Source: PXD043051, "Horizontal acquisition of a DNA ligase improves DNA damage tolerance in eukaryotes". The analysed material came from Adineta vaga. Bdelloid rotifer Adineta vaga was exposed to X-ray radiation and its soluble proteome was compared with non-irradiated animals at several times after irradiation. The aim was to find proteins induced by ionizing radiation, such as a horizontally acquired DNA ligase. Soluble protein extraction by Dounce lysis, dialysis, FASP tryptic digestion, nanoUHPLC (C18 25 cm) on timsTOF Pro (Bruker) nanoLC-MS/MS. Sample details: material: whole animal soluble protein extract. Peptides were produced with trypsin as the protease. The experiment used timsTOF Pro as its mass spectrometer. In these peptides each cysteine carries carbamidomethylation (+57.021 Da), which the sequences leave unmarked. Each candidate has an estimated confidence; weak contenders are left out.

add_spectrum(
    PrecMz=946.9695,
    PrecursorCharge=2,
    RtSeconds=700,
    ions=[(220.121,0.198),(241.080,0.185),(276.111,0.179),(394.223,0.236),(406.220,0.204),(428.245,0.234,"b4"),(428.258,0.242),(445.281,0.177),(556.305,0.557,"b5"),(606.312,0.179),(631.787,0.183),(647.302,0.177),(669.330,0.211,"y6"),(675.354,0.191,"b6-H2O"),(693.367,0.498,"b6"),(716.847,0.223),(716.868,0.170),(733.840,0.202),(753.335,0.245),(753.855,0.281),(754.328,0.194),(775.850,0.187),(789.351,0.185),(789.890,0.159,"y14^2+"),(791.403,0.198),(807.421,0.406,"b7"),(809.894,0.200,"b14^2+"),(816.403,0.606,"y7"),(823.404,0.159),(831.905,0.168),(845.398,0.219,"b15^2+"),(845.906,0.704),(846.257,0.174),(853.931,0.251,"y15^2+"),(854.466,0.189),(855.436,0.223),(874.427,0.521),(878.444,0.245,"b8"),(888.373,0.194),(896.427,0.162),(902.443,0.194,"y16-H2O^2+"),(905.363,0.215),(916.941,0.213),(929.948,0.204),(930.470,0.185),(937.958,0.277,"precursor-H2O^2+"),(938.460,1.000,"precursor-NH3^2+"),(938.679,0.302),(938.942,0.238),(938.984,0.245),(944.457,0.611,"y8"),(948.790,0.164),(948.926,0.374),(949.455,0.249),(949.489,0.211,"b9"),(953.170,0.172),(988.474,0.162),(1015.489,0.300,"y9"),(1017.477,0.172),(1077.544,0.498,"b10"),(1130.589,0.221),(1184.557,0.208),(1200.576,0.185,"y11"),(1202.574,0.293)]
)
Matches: {"ADKLQHNAAQFEQHAGK": "very high, 99%"}
Elemental formula: C81H125N27O26 | Precursor mass error: -2.4 ppm | Share of listed intensity explained: 41% | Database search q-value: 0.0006 | Measured neutral mass: 1891.924 Da